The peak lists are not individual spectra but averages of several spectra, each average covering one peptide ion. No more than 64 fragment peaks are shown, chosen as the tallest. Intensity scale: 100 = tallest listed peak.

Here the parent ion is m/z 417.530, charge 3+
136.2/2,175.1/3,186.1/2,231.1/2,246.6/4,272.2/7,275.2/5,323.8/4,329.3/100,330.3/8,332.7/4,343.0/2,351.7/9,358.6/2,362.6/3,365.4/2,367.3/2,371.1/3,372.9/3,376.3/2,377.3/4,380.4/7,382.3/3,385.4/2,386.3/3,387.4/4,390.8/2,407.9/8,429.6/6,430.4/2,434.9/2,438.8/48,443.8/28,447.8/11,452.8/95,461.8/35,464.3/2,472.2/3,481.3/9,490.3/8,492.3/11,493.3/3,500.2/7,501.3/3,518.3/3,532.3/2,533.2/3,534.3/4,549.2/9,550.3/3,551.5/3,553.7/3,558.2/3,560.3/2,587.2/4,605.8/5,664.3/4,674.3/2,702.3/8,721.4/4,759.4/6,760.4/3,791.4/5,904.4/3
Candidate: LRDDSDGYGPR
Chance of being right: 99%
Theoretical neutral mass: 1249.5687 Da
Matched intensity: 61%
Cleavages seen: 7 of 10
Peak identities: y1 at 175.1, y2 at 272.2, y5++ at 275.2, y3 at 329.3, y6++ at 332.7, b6++ at 351.7, y7++ at 376.3, b8-H2O++ at 452.8, b8++ at 461.8, b9-H2O++ at 481.3, b9++ at 490.3, y4 at 492.3, y4 M+1 at 493.3, b4 at 500.2, b4 M+1 at 501.3, y5 at 549.2, y5 M+1 at 550.3, b5 at 587.2, y6 at 664.3, b6 at 702.3, b7 at 759.4, b7 M+1 at 760.4, b8-H2O at 904.4

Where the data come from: The sample was sourced from Escherichia coli. Note that fragmentation was by CID. Fragment m/z values are accurate only to about 0.5.